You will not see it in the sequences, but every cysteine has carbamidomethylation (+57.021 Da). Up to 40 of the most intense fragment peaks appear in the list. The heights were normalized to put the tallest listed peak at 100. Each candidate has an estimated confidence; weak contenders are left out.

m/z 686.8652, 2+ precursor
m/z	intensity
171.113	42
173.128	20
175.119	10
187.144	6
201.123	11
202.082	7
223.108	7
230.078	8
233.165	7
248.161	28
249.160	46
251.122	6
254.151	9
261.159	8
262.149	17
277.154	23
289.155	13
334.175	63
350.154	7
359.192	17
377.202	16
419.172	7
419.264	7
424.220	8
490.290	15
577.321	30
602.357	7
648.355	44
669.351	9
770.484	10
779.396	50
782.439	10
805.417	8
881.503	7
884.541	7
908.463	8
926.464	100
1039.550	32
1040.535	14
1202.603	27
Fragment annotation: [(248.161, "y2 +TK"), (377.202, "y3 +E"), (490.290, "y4 +L"), (577.321, "y5 +S"), (648.355, "y6 +A"), (779.396, "y7 +M"), (926.464, "y8 +F"), (1039.550, "y9 +L"), (1202.603, "y10 +Y"), (171.113, "b2 +AV"), (334.175, "b3 +Y"), (359.192, "y3-H2O"), (173.128, "internal SL-CO"), (201.123, "internal SL"), (233.165, "internal LF-CO"), (249.160, "internal YL-CO"), (261.159, "internal LF"), (277.154, "internal YL"), (350.154, "internal FMA"), (424.220, "internal YLF")]
Putative peptide: AVYLFMASLETK - 0.99
Modified residues: none
Theoretical neutral mass: 1371.7108 Da
Precursor mass error: +3.7 ppm
Explained intensity: 77%
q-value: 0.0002
Source protein: Lipase I (LIPI, M3YGZ2)
Protein positions: 254-265
Neutral mass: 1371.716 Da
Residues the ladder does not order: A1-V2, T11-K12

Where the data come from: This sample is of Mustela nigripes origin. Protein digestion was performed with trypsin.